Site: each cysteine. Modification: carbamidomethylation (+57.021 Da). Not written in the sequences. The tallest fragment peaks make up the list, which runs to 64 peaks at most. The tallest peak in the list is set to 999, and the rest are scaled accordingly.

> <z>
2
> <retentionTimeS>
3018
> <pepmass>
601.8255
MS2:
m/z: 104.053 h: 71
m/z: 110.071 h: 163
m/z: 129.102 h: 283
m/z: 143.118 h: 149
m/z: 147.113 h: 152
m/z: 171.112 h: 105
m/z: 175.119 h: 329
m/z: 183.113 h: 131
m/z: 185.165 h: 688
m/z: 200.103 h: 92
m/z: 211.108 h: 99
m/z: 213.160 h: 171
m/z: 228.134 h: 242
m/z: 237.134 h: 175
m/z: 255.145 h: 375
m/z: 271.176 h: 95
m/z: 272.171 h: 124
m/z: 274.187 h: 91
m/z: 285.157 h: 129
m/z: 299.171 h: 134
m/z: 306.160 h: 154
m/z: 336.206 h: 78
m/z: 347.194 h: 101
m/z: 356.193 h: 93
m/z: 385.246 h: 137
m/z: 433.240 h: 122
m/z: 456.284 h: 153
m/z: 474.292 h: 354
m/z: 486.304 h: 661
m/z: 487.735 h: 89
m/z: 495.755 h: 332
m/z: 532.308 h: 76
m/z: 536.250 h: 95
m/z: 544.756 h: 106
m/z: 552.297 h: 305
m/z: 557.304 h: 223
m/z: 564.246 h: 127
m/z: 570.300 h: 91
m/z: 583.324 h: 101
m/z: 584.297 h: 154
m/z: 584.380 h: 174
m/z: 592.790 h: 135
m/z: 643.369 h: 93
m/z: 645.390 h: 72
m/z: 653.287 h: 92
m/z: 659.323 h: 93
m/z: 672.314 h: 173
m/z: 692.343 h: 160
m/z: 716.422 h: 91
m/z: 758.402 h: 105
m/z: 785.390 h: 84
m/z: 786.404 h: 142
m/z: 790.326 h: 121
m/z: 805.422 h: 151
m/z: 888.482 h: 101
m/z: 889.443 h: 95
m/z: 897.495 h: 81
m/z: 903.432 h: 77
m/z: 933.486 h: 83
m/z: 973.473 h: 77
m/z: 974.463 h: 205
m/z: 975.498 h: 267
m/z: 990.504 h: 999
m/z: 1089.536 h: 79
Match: LNSGDALVAQSK (probable, 90%)
Molecular formula: C50H87N15O19
Peaks accounted for:
129.102 → y1-H2O
147.113 → y1
211.108 → b2-NH3
228.134 → b2
433.240 → y4
532.308 → y5
645.390 → y6
716.422 → y7
888.482 → y9
975.498 → y10
1089.536 → y11

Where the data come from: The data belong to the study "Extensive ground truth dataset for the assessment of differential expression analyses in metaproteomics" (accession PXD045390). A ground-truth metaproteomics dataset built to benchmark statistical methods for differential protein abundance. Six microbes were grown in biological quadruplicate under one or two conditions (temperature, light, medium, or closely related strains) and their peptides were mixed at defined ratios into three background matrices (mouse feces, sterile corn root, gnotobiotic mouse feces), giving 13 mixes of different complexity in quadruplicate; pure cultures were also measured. The proteins underwent trypsin digestion. Instrument: Orbitrap Exploris 480; fragmentation: HCD.